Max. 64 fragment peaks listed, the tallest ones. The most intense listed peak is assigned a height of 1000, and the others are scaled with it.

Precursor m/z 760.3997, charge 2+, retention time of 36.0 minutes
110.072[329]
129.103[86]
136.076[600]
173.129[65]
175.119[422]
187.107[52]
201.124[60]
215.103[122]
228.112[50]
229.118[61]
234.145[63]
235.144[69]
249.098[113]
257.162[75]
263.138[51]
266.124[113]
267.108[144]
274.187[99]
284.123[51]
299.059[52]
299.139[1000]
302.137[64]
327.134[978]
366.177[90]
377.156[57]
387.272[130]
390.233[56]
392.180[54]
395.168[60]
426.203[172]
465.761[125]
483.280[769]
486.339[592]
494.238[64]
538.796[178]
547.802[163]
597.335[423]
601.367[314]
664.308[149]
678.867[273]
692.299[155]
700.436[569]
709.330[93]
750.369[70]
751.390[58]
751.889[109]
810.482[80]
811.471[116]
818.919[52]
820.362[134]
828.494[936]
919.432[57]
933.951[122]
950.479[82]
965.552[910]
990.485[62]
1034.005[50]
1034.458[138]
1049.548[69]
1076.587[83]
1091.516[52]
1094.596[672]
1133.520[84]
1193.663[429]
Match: YYVEHQVDVIVR
Probability correct: 99%
Precursor error: +1.2 ppm
Share of listed intensity explained: 89%
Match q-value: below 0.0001
Protein match: DNA gyrase subunit A (gyrA, Q0RUP1)
Location: 361-372
Organism: Frankia alni
Neutral mass: 1518.785 Da
Order not fixed by the main ion series: none
Annotation: 110.072 = imm H; 136.076 = imm Y; 175.119 = y1; 201.124 = internal VE-CO; 229.118 = internal VE; 235.144 = internal YV-CO; 249.098 = internal EH-H2O; 257.162 = y2-NH3; 263.138 = internal YV; 266.124 = internal HQ; 267.108 = internal EH; 274.187 = y2; 299.139 = a2; 327.134 = b2; 366.177 = internal VEH; 377.156 = internal EHQ-H2O; 387.272 = y3; 392.180 = internal YVE; 395.168 = internal EHQ; 426.203 = b3; 483.280 = y8++; 486.339 = y4; 494.238 = internal VEHQ; 538.796 = y9-H2O++; 547.802 = y9++; 597.335 = y10++; 601.367 = y5; 664.308 = a5; 678.867 = y11++; 692.299 = b5; 700.436 = y6; 751.390 = parent-H2O++; 751.889 = parent-NH3++; 810.482 = y7-H2O; 811.471 = y7-NH3; 820.362 = b6; 828.494 = y7; 919.432 = b7; 965.552 = y8; 1034.458 = b8; 1076.587 = y9-H2O; 1094.596 = y9; 1133.520 = b9; 1193.663 = y10
Probably co-isolated: VDSIDDSGDTVKVTVTGSDGVSK (3+, m/z 761.04): 215.103 = b2; 234.145 = y2; 302.137 = b3; 390.233 = y4; 950.479 = y10; 1049.548 = y11

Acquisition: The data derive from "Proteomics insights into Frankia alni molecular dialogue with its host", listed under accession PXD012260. Taxonomy: Frankia alni ACN14a. Conditions of this sample: strain: ACN14a. The proteins were cleaved with trypsin. Recorded on Q Exactive.